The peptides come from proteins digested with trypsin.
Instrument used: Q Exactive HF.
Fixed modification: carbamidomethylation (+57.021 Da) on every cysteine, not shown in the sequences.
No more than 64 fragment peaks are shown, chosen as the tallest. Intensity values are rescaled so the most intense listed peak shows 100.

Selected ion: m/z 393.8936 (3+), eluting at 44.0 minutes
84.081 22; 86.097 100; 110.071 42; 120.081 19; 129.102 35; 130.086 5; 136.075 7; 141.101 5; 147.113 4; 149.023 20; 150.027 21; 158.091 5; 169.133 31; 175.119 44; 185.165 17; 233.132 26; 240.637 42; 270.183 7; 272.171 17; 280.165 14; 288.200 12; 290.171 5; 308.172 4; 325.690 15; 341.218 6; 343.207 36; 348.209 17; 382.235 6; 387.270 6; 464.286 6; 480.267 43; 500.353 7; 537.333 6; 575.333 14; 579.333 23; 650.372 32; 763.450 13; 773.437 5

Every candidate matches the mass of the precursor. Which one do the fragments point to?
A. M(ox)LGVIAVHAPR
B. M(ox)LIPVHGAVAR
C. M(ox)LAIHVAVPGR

Option A: M(ox)LGVIAVHAPR.

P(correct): 99%
Ion assignments:
86.10,immonium L/I
175.12,y1
480.27,y4
110.07,immonium H
240.64,y4 2+
343.21,y3
650.37,y6
233.13,a2
579.33,y5
272.17,y2
325.69,y6 2+
763.45,y7
270.18,int. LGV
341.22,int. GVIA
382.24,y7 2+
290.17,y5 2+
158.09,y1-NH3
308.17,int. AVH